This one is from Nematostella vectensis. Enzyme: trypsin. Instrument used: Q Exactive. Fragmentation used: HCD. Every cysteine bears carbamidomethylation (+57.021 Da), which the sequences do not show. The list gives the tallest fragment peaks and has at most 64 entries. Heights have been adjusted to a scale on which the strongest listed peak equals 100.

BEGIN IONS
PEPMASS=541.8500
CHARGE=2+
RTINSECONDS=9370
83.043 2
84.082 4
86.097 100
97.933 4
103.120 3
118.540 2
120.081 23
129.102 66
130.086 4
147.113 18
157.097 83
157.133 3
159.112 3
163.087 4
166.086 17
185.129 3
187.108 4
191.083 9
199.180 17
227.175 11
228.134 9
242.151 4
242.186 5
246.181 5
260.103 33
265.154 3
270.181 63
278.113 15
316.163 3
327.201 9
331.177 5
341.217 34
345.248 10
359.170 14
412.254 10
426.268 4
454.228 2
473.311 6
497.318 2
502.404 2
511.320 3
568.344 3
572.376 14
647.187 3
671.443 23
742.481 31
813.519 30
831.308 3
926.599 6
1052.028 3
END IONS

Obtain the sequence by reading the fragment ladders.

Precursor: m/z 541.8500; charge: 2+; neutral mass: 1081.685 Da.

The y series goes from the C-terminus, and its starting value is water plus a proton (19.018):
y1 147.113: +128.095 = K
y2 246.181: +99.068 = V
y3 345.248: +99.067 = V
y4 473.311: +128.063 = Q
y5 572.376: +99.065 = V
y6 671.443: +99.067 = V
y7 742.481: +71.038 = A
y8 813.519: +71.038 = A
y9 926.599: +113.080 = L/I
What is left from the last y ion to MH+: 156.09 = maybe R, or G + V; order not shown

b series from the N-terminal end, starting value H+ (1.007):
b ion 157.097: +156.090 = maybe R, or G + V; order not shown
b ion 270.181: +113.084 = L/I
b ion 341.217: +71.036 = A
b ion 412.254: +71.037 = A
b ion 511.320: +99.066 = V

Partial sequence: <gap 156.090>LAAVVQVVK. Leu and Ile weigh the same, so both are written L.

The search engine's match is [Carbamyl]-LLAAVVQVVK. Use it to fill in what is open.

156.090: [Carbamyl]-L, 156.090 by calculation
Peptide mass: 1081.686 Da (calculated).

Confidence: highly likely
Explained peaks: 84.08 -> immonium K-NH3, 86.10 -> immonium L/I, 129.10 -> a1, 130.09 -> y1-NH3, 147.11 -> y1, 157.10 -> b1, 157.13 -> internal-LA-CO, 185.13 -> internal-LA, 228.13 -> internal-VQ, 242.15 -> internal-AAV, 242.19 -> a2, 246.18 -> y2, 270.18 -> b2, 327.20 -> internal-VVQ, 341.22 -> b3, 345.25 -> y3, 412.25 -> b4, 426.27 -> internal-VVQV, 473.31 -> y4, 511.32 -> b5, 572.38 -> y5, 671.44 -> y6, 742.48 -> y7, 813.52 -> y8, 926.60 -> y9